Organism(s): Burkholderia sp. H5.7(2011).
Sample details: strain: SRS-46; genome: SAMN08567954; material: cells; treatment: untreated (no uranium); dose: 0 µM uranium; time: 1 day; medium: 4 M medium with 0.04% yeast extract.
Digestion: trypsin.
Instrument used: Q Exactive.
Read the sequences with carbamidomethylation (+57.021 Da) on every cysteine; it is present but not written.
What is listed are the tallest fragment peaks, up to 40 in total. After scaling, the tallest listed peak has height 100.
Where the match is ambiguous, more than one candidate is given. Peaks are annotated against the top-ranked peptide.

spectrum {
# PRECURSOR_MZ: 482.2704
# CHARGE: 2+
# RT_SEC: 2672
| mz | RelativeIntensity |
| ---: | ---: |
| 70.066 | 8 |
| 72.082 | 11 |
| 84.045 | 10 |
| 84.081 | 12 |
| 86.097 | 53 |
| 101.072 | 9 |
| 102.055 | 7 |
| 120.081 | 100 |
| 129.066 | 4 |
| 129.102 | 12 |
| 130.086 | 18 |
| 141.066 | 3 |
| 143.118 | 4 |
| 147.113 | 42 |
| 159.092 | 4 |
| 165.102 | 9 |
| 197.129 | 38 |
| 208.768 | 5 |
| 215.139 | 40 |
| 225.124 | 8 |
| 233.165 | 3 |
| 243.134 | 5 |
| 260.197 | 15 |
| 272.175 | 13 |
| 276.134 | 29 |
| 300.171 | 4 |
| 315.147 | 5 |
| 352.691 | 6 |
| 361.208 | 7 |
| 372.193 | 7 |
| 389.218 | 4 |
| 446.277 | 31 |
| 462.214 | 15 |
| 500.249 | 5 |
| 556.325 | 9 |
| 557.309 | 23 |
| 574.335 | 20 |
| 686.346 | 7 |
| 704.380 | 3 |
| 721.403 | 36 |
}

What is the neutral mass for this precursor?
The m/z less the proton mass (1.00728), all multiplied by 2, is 962.526 Da.

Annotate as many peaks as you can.
  147.11 y1
  260.20 y2
  446.28 y3
  574.34 y4
  721.40 y5
  361.21 y5^2
  243.13 b2
  129.10 y1-H2O
  130.09 y1-NH3
  556.33 y4-H2O
  557.31 y4-NH3
  704.38 y5-NH3
  352.69 y5-NH3^2
  225.12 b2-H2O
  372.19 b3-H2O
  500.25 b4-H2O
  102.06 a1
  215.14 a2
  272.18 internal-WI-CO
  276.13 internal-FQ
  300.17 internal-WI
  315.15 internal-QW
  389.22 internal-LFQ
  462.21 internal-FQW
  84.05 E-H2O immonium
  84.08 K-NH3 immonium
  86.10 L/I immonium
  101.07 Q immonium
  120.08 F immonium
  159.09 W immonium

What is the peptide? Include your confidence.
ELFQWIK (98%)